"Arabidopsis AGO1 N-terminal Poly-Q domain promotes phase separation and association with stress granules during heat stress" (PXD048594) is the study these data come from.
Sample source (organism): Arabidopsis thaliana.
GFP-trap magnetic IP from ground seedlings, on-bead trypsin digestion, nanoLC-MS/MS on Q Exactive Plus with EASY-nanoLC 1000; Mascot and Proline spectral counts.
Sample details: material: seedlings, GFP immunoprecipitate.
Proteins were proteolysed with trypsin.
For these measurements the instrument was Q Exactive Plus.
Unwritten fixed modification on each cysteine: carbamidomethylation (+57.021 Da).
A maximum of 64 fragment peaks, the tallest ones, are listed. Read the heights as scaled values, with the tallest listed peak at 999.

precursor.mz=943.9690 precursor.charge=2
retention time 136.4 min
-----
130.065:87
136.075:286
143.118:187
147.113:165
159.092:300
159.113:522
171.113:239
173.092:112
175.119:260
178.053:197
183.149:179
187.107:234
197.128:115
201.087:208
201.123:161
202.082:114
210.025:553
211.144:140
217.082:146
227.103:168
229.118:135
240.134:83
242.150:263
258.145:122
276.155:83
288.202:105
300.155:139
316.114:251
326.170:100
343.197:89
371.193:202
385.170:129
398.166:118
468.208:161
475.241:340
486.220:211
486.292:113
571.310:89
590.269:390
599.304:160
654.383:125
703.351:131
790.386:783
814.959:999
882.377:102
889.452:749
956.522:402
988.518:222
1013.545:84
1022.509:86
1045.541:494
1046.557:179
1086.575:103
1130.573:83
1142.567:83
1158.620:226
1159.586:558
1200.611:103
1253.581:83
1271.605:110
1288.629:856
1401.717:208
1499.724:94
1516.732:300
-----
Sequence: GLAEDIENGVVSIDWNR
Posterior probability: 99%
Also possible: n/a
PTMs: none
Chemical formula: C81H127N23O29
Calculated mass: 1885.9170 Da
Intensity explained: 62%
Cleavages seen: 14 of 16
Residues the ladder does not order: G1-L2, W15-N16
Peak labels: 143.118 = a2 | 159.092 = immonium W | 159.113 = int VS-CO | 171.113 = b2 | 173.092 = int AE-CO | 175.119 = y1 | 187.107 = int VS | 201.087 = int AE | 201.123 = int SI | 229.118 = int DI | 242.150 = b3 | 316.114 = int AED | 343.197 = a4 | 371.193 = b4 | 468.208 = b5-H2O | 475.241 = y3 | 486.220 = b5 | 571.310 = a6 | 590.269 = y4 | 599.304 = b6 | 703.351 = y5 | 790.386 = y6 | 882.377 = b9-NH3 | 889.452 = y7 | 988.518 = y8 | 1045.541 = y9 | 1142.567 = y10-NH3 | 1159.586 = y10 | 1271.605 = y11-NH3 | 1288.629 = y11 | 1401.717 = y12 | 1499.724 = y13-NH3 | 1516.732 = y13